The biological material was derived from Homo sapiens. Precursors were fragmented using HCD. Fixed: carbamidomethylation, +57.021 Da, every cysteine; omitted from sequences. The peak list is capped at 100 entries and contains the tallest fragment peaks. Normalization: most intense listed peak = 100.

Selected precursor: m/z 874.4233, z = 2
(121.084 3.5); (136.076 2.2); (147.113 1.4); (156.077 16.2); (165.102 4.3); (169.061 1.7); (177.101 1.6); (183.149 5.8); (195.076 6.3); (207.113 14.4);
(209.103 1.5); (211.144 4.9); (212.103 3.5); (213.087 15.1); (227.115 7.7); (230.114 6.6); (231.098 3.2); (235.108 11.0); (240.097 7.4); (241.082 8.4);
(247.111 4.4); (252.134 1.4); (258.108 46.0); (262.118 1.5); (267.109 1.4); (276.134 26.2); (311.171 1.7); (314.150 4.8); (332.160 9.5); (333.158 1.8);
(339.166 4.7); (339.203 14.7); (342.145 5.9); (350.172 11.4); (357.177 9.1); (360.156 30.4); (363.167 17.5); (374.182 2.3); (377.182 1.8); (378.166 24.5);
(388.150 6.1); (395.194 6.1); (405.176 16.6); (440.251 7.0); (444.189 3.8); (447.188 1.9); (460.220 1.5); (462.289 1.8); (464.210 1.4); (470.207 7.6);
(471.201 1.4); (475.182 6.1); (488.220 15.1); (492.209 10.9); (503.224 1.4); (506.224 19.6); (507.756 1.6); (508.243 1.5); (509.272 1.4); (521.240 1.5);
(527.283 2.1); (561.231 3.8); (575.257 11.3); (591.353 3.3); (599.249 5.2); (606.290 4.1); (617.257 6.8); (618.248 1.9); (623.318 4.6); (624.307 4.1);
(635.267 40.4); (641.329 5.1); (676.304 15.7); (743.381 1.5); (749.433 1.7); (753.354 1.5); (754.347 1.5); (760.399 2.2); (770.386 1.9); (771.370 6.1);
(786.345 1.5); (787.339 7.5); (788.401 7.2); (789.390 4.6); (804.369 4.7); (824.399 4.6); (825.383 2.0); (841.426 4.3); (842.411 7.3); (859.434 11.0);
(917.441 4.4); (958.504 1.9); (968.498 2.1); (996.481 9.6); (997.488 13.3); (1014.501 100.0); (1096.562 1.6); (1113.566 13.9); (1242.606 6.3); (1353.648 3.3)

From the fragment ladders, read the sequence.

Charge 2+ and m/z 874.4233 put the neutral mass of the precursor at 1746.832 Da.

Reading from the C-terminal end, the y series starts at water plus a proton (19.018):
y1 156.077: +137.059 = H
y2 227.115: +71.038 = A
y3 374.182: +147.067 = F
y4 488.220: +114.038 = N
y5 575.257: +87.037 = S
y6 676.304: +101.047 = T
y7 804.369: +128.065 = Q
y8 917.441: +113.072 = L/I
y9 1014.501: +97.060 = P
y10 1113.566: +99.065 = V
y11 1242.606: +129.040 = E
Remainder from the last y ion to MH+: 505.23 = a stretch that the mass alone does not identify

The b series goes from the N-terminus, and its starting value is a proton (1.007):
b2 231.098: +230.091 = a mass that would fit E + T, or M + V
b3 378.166: +147.068 = F
b4 506.224: +128.058 = Q
b5 635.267: +129.043 = E

From these steps alone: <230.091>FQEVPLQTSNFAH. I and L are not distinguished.

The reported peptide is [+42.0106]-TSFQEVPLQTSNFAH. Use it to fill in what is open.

Gap 230.091 -> [+42.0106]-TS (230.090)
The peptide's calculated mass is 1746.821 Da.

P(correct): 99%
Explained peaks: 156.077 y1+ | 183.149 int PL-CO | 207.113 int SF-CO | 209.103 y2-H2O+ | 211.144 int PL | 212.103 int QT-H2O | 213.087 b2-H2O+ | 227.115 y2+ | 230.114 int QT | 231.098 b2+ | 235.108 int SF | 240.097 int QE-H2O | 258.108 int QE | 262.118 int NF | 276.134 int FQ | 333.158 int NFA | 339.166 int QEV-H2O | 339.203 int PLQ | 350.172 a3+ | 357.177 int QEV | 360.156 b3-H2O+ | 363.167 int SFQ | 374.182 y3+ | 378.166 b3+ | 405.176 int FQE | 440.251 int PLQT | 471.201 y4-NH3+ | 488.220 y4+ | 492.209 int SFQE | 506.224 b4+ | 507.756 y9++ | 527.283 int PLQTS | 575.257 y5+ | 617.257 b5-H2O+ | 618.248 b5-NH3+ | 635.267 b5+ | 641.329 int PLQTSN | 676.304 y6+ | 786.345 y7-H2O+ | 787.339 y7-NH3+ | 804.369 y7+ | 917.441 y8+ | 996.481 y9-H2O+ | 997.488 y9-NH3+ | 1014.501 y9+ | 1113.566 y10+ | 1242.606 y11+ | 1353.648 y12-NH3+